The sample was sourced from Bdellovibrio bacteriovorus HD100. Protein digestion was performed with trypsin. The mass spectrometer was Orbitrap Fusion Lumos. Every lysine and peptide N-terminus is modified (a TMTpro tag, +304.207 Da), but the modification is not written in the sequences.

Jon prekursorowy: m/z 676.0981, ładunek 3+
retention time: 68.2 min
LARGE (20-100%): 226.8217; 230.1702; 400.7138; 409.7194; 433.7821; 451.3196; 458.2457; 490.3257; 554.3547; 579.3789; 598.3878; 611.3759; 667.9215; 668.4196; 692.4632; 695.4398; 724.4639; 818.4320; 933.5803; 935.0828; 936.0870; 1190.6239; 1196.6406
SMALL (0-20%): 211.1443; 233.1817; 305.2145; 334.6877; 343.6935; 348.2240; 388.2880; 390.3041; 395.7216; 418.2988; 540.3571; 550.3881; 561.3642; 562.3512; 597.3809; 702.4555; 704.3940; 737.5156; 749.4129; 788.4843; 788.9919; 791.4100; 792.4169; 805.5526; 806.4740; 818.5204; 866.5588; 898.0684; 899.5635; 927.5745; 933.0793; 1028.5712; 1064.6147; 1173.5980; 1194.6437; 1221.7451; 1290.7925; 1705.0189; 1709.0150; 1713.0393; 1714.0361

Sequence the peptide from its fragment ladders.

For the precursor at m/z 676.0981 in charge state 3+, the neutral mass is 2025.272 Da.

From a start of water plus a proton (19.018), the y ions read from the C-terminal end:
y1 451.3196: +432.3018 = K(+304.21)
y2 579.3789: +128.0593 = Q
y3 692.4632: +113.0843 = L/I
y4 805.5526: +113.0894 = L/I
Last y -> MH+ (whole peptide): 1220.73 = a gap of unknown composition

The b series is read from the N-terminus and starts from a proton (1.007):
b1 737.5156: +736.5083 = K(+304.21) with the terminal +304.21
b2 866.5588: +129.0432 = E
b(n) 1221.7451: +355.1863 = a gap of unknown composition

Putting the steps together: KE(355.1863 Da)LLQK. This is not a full sequence. Read L as L or I.

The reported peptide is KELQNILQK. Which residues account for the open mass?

355.1863: LQN, 355.186 by calculation
The whole peptide comes to 2025.277 Da, against 2025.272 measured.

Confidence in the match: high, 99%
Ion assignments: 305.2145 intact tag, 433.7821 b2^2, 451.3196 y1, 490.3257 b3^2, 554.3547 b4^2, 561.3642 y2-18, 562.3512 y2-17, 579.3789 y2, 611.3759 b5^2, 667.9215 b6^2, 668.4196 b6^2 13C, 692.4632 y3, 724.4639 b7^2, 737.5156 b1, 788.4843 b8^2, 788.9919 b8^2 13C, 805.5526 y4, 866.5588 b2, 1221.7451 b5